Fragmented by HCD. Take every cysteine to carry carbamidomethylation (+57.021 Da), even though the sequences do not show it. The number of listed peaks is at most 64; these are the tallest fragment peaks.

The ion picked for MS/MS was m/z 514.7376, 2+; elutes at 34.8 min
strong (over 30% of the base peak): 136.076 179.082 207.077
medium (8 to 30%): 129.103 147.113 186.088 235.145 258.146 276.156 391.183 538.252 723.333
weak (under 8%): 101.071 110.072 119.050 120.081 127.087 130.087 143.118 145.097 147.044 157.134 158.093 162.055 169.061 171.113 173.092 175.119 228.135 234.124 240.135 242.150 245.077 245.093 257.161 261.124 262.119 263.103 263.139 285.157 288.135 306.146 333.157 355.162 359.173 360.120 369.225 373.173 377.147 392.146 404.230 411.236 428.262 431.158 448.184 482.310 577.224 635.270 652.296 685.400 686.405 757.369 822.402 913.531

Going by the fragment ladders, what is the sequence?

Precursor record: m/z 514.7376 | charge 2+ | neutral mass 1027.461 Da.

y series, C-terminal residue first, counted from water plus a proton (19.018):
y1 147.113: +128.095 = K
y2 276.156: +129.043 = E
y3 391.183: +115.027 = D
y4 538.252: +147.069 = F
y5 652.296: +114.044 = N
y6 723.333: +71.037 = A
y7 822.402: +99.069 = V
From the final y ion to the full peptide (MH+): 206.07 = Y with the terminal +43.01

b series, read from the N-terminus, beginning at a proton (1.007):
b1 207.077: +206.070 = Y with the terminal +43.01
b2 306.146: +99.069 = V

Spectrum assigned to (carb)-YVANFDEK (calc. 1027.461 Da).

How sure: confident, 99%
What each peak is: 120.081 [immonium F], 129.103 [y1-H2O], 130.087 [y1-NH3], 136.076 [immonium Y], 143.118 [internal-VA-CO], 147.113 [y1], 158.093 [internal-AN-CO], 171.113 [internal-VA], 179.082 [a1], 186.088 [internal-AN], 207.077 [b1], 234.124 [internal-NF-CO], 245.077 [internal-DE], 258.146 [y2-H2O], 262.119 [internal-NF], 263.103 [internal-FD], 276.156 [y2], 285.157 [internal-VAN], 288.135 [b2-H2O], 306.146 [b2], 333.157 [internal-ANF], 359.173 [b3-H2O], 373.173 [y3-H2O], 377.147 [internal-NFD], 391.183 [y3], 392.146 [internal-FDE], 448.184 [internal-ANFD], 538.252 [y4], 635.270 [y5-NH3], 652.296 [y5], 723.333 [y6], 822.402 [y7]